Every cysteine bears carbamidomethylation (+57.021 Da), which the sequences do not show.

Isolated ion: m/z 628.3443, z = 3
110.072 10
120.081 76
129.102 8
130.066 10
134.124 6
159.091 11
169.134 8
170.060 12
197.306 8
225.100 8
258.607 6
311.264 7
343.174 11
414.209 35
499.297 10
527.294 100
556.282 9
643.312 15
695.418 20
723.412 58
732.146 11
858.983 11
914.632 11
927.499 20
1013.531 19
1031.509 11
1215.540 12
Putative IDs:
- RADAIPVFGLTVSHSNAK: 90%
Modified residues: none
Formula: C83H135N25O25
Calculated monoisotopic mass: 1882.0061 Da
Error: +2.6 ppm
Explained intensity: 75%
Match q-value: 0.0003
From protein: Autotransporter domain-containing protein (HMPREF9195_01204, A0AA87NRW3)
Protein positions: 83-100
Observed mass: 1882.011 Da
Stretches of unproven order: R1-D3, P6-V7, L10-V12, H14-K18
Assignments:
mz,ion
110.072,Imm-H
120.081,Imm-F
129.102,y1-H2O
343.174,b3
414.209,b4
499.297,a5
527.294,b5
556.282,y5
643.312,y6
695.418,a7
723.412,b7
927.499,b9
1013.531,y10

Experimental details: The digesting enzyme was trypsin. Recorded on Q Exactive.